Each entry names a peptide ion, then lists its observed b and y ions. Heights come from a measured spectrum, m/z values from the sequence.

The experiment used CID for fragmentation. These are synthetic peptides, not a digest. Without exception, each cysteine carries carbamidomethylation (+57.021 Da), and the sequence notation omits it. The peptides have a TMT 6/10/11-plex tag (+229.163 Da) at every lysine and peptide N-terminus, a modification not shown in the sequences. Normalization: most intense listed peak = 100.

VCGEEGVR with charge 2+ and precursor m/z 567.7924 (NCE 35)
(175.119,18) "y1"
(230.629,27) "y4++"
(274.187,1) "y2"
(329.239,27) "b1"
(331.209,77) "y3"
(403.677,1) "y7++"
(460.251,76) "y4"
(489.269,22) "b2"
(546.291,35) "b3"
(589.294,3) "y5"
(646.315,13) "y6"
(675.333,100) "b4"
(804.376,93) "b5"
(806.346,60) "y7"
(861.397,46) "b6"
(960.466,49) "b7"

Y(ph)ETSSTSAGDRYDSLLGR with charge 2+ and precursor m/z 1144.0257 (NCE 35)
(345.224,2) "y3"
(458.309,4) "y4"
(473.200,6) "b1"
(545.341,100) "y5"
(547.783,1) "y9++"
(602.242,8) "b2"
(655.328,2) "y12++"
(660.367,7) "y6"
(703.290,3) "b3"
(705.852,1) "y13++"
(732.814,1) "b11++"
(749.368,3) "y14++"
(790.322,2) "b4"
(792.884,2) "y15++"
(814.346,3) "b12++"
(823.431,22) "y7"
(843.408,4) "y16++"
(871.859,4) "b13++"
(877.354,3) "b5"
(907.929,5) "y17++"
(915.375,3) "b14++"
(971.917,9) "b15++"
(978.402,4) "b6"
(979.532,76) "y8"
(1028.459,8) "b16++"
(1056.970,13) "b17++"
(1065.434,67) "b7"
(1094.559,5) "y9"
(1151.580,3) "y10"
(1193.492,6) "b9"
(1222.617,7) "y11"
(1308.519,70) "b10"
(1309.650,33) "y12"
(1410.697,4) "y13"
(1464.620,5) "b11"
(1497.729,4) "y14"
(1584.761,5) "y15"
(1627.684,7) "b12"
(1685.809,5) "y16"
(1742.711,60) "b13"
(1814.852,3) "y17"
(1829.743,1) "b14"
(1942.827,2) "b15"

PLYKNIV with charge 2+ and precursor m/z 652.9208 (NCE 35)
(231.170,2) "y2"
(440.307,8) "b2"
(480.818,12) "b4++"
(489.813,2) "y6++"
(537.839,61) "b5++"
(594.381,100) "b6++"
(603.370,100) "b3"
(702.471,6) "y4"
(865.534,11) "y5"
(960.628,2) "b4"
(978.619,3) "y6"
(1074.671,4) "b5"

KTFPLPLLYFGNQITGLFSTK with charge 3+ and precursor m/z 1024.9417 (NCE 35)
(376.276,17) "y1"
(412.758,2) "y5++"
(477.323,6) "y2"
(523.344,5) "b5++"
(564.355,25) "y3"
(571.871,5) "b6++"
(587.428,1) "b1"
(612.363,2) "y9++"
(628.413,21) "b7++"
(669.385,3) "y10++"
(684.955,33) "b8++"
(688.476,5) "b2"
(711.424,41) "y4"
(766.486,48) "b9++"
(771.430,4) "y12++"
(824.508,16) "y5"
(835.544,7) "b3"
(840.020,22) "b10++"
(852.962,11) "y13++"
(868.531,11) "b11++"
(881.529,39) "y6"
(909.504,3) "y14++"
(925.553,33) "b12++"
(932.597,8) "b4"
(966.046,4) "y15++"
(982.577,100) "y7"
(989.582,65) "b13++"
(1014.572,9) "y16++"
(1045.681,45) "b5"
(1046.124,41) "b14++"
(1095.661,37) "y8"
(1096.648,75) "b15++"
(1119.640,9) "y18++"
(1125.159,16) "b16++"
(1142.734,2) "b6"
(1181.701,62) "b17++"
(1193.175,3) "y19++"
(1223.720,11) "y9"
(1243.698,1) "y20++"
(1255.235,65) "b18++"
(1255.818,9) "b7"
(1298.751,18) "b19++"
(1337.763,6) "y10"
(1349.275,16) "b20++"
(1368.902,8) "b8"
(1394.784,21) "y11"
(1531.965,14) "b9"
(1541.853,5) "y12"
(1679.034,6) "b10"
(1704.916,11) "y13"
(1736.055,2) "b11"
(1818.000,1) "y14"
(1931.084,1) "y15"

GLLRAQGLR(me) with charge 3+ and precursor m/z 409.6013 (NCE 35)
(189.135,33) "y1"
(244.153,3) "y4++"
(279.672,5) "y5++"
(287.192,4) "b1"
(302.219,6) "y2"
(335.234,42) "b4++"
(357.722,3) "y6++"
(359.240,52) "y3"
(370.753,6) "b5++"
(400.276,60) "b2"
(434.782,8) "b6++"
(463.293,57) "b7++"
(470.806,10) "y8++"
(487.299,33) "y4"
(513.360,44) "b3"
(519.835,100) "b8++"
(558.336,61) "y5"
(925.578,3) "b7"
(1038.662,1) "b8"

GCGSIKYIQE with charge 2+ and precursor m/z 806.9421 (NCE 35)
(287.192,2) "b1"
(389.203,1) "y3"
(447.222,5) "b2"
(504.244,7) "b3"
(511.808,1) "y6++"
(531.312,21) "b6++"
(555.324,2) "y7++"
(583.835,3) "y8++"
(591.276,6) "b4"
(612.844,86) "b7++"
(663.850,2) "y9++"
(669.386,93) "b8++"
(704.360,25) "b5"
(733.416,100) "b9++"
(909.524,12) "y5"
(1022.608,6) "y6"
(1061.618,4) "b6"
(1109.640,5) "y7"
(1166.662,6) "y8"
(1224.681,6) "b7"
(1326.693,3) "y9"
(1337.765,4) "b8"

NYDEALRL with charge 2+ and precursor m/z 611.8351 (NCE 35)
(288.203,3) "y2"
(344.213,9) "b1"
(358.701,7) "y6++"
(401.287,3) "y3"
(472.324,44) "y4"
(507.276,8) "b2"
(546.288,83) "b7++"
(601.367,83) "y5"
(622.303,100) "b3"
(716.394,6) "y6"
(751.346,38) "b4"
(822.383,28) "b5"
(879.457,11) "y7"
(935.467,20) "b6"